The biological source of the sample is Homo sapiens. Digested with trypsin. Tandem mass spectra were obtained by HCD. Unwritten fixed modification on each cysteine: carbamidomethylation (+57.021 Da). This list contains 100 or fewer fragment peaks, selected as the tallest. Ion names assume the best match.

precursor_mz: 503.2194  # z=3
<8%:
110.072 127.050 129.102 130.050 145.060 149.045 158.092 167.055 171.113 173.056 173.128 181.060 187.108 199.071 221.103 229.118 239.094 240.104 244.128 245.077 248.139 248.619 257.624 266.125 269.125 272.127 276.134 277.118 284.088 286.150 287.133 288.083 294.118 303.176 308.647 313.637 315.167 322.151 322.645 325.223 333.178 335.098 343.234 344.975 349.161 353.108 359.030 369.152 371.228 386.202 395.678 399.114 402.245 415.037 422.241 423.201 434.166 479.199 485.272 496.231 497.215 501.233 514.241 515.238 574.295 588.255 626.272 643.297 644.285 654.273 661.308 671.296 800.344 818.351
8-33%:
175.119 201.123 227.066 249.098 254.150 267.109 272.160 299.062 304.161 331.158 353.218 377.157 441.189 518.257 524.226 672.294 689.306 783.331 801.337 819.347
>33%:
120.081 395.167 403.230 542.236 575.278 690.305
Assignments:
* 175.12 = y(1)
* 304.16 = y(2)
* 403.23 = y(3)
* 518.26 = y(4)
* 575.28 = y(5)
* 690.31 = y(6)
* 819.35 = y(7)
* 267.11 = b(2)
* 395.17 = b(3)
* 542.24 = b(4)
* 689.31 = b(5)
* 818.35 = b(6)
* 158.09 = y(1)-NH3
* 286.15 = y(2)-H2O
* 287.13 = y(2)-NH3
* 386.20 = y(3)-NH3
* 501.23 = y(4)-NH3
* 672.29 = y(6)-H2O
* 801.34 = y(7)-H2O
* 249.10 = b(2)-H2O
* 377.16 = b(3)-H2O
* 524.23 = b(4)-H2O
* 671.30 = b(5)-H2O
* 514.24 = a(4)
* 661.31 = a(5)
* 497.22 = parent-H2O 3+
* 145.06 = int. DG-CO
* 173.06 = int. DG
* 201.12 = int. VQ(deam)-CO
* 227.07 = int. ED-H2O
* 229.12 = int. VQ(deam)
* 245.08 = int. ED
* 248.14 = int. QF-CO
* 266.13 = int. HQ
* 276.13 = int. QF
* 277.12 = int. FE
* 288.08 = int. DGD
* 423.20 = int. QFF
* 110.07 = Imm-H
* 120.08 = Imm-F
Best match: EHQFFEDGDVQ(deam)R 0.99
Mods: deamidation on Q11; Theoretical neutral mass: 1506.6375 Da; Explained intensity: 73%; Bond coverage: 10 of 11; Source protein: Zinc finger protein 511 (ZNF511, Q8NB15); Residues whose order the peaks leave open: E1-H2